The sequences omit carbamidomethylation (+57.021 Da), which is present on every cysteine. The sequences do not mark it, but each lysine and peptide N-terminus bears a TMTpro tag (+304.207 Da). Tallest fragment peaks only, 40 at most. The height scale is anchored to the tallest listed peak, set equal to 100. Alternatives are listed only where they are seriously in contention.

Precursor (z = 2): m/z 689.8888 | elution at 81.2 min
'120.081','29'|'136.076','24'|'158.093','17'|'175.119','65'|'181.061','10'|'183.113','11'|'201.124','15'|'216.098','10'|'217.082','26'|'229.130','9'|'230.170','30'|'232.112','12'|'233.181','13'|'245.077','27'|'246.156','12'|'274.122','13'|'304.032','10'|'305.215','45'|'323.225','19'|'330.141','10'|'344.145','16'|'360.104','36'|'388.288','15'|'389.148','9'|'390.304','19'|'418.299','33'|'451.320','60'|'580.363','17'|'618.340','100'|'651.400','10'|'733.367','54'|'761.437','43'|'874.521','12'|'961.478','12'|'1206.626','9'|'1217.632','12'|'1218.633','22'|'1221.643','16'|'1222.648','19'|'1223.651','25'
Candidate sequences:
1) ILDDICVAR [very high]
PTMs: only the fixed ones
Elemental formula: C53[13C]7H104N14[15N]2O18S
Error: +1.4 ppm
Cleavages seen: 6 of 8
Precursor neutral mass: 1377.763 Da
Stretches of unproven order: L2-D3, C6-V7
Identified fragments: 158.093 [y1-NH3]; 175.119 [y1]; 229.130 [y2-NH3]; 246.156 [y2]; 305.215 [cleaved tag]; 344.145 [int. LDD]; 389.148 [int. DIC]; 390.304 [a1]; 418.299 [b1]; 618.340 [y5]; 733.367 [y6]; 761.437 [b4]; 874.521 [b5]; 961.478 [y8]

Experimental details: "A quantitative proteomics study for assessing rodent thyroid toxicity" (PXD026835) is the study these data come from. The sample was taken from Rattus norvegicus. Sample details: strain: Wistar (RjHan:WI), male; material: liver; fraction: 2. Proteins were digested with trypsin. Acquired on Q Exactive HF with HCD.